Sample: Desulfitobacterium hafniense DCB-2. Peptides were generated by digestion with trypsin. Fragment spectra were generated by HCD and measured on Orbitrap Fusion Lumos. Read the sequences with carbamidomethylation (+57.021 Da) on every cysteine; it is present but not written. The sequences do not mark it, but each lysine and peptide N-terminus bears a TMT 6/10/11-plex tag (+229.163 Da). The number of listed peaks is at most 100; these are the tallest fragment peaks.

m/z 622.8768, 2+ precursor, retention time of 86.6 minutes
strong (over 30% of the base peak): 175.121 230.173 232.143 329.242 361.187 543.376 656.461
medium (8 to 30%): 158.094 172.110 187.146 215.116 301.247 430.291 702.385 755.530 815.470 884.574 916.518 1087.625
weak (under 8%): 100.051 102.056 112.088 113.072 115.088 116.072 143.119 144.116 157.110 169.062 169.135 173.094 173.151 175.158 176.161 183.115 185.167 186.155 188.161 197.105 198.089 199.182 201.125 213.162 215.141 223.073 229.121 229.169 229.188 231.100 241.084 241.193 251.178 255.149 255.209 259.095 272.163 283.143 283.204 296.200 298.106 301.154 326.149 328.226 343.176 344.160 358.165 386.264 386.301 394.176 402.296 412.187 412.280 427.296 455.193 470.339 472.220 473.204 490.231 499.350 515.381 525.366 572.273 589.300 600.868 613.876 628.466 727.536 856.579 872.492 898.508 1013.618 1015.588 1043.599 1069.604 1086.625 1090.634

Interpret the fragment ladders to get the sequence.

A precursor at m/z 622.8768 with charge 2+ means a neutral mass of 1243.739 Da.

y ladder, read from the C-terminal end, beginning with water plus a proton (19.018):
y1 175.121: +156.103 = R
y2 232.143: +57.022 = G
y3 361.187: +129.044 = E
y4 490.231: +129.044 = E
y5 589.300: +99.069 = V
y6 702.385: +113.085 = L/I
y7 815.470: +113.085 = L/I
y8 916.518: +101.048 = T
Delta (MH+ - last y): 328.23 = V with the terminal +229.16

Series: b; read from: N-terminus; start: a proton (1.007):
b1 329.242: +328.235 = V with the terminal +229.16
b2 430.291: +101.049 = T
b3 543.376: +113.085 = L/I
b4 656.461: +113.085 = L/I
b5 755.530: +99.069 = V
b6 884.574: +129.044 = E
b7 1013.618: +129.044 = E
How far from the last b ion to MH+ minus water? 213.12 = possibly G + R, or N + V

Spectrum assigned to VTLLVEEGR (calc. 1243.734 Da). The mass differences alone cannot distinguish L from I.

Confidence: 99%
Annotation: y1 at 175.12, y2 at 232.14, y3 at 361.19, y4 at 490.23, y5 at 589.30, y6 at 702.39, y7 at 815.47, y8 at 916.52, b1 at 329.24, b2 at 430.29, b3 at 543.38, b4 at 656.46, b5 at 755.53, b6 at 884.57, b7 at 1013.62, y1-H2O at 157.11, y1-NH3 at 158.09, y2-NH3 at 215.12, y3-H2O at 343.18, y3-NH3 at 344.16, y4-H2O at 472.22, y4-NH3 at 473.20, y5-NH3 at 572.27, y8-H2O at 898.51, b2-H2O at 412.28, b3-H2O at 525.37, a1 at 301.25, a2 at 402.30, a3 at 515.38, a4 at 628.47, a5 at 727.54, a6 at 856.58, precursor-H2O++ at 613.88, internal-LV-CO at 185.17, internal-TL-CO at 187.15, internal-VE-CO at 201.13, internal-LV at 213.16, internal-TL at 215.14, internal-VE at 229.12, internal-EE-CO at 231.10, internal-EE-H2O at 241.08, internal-EE at 259.10, internal-TLL at 328.23, internal-VEE at 358.17, internal-TLLV at 427.30, Imm-E at 102.06, Imm-R-NH3 at 112.09, tag ion at 230.17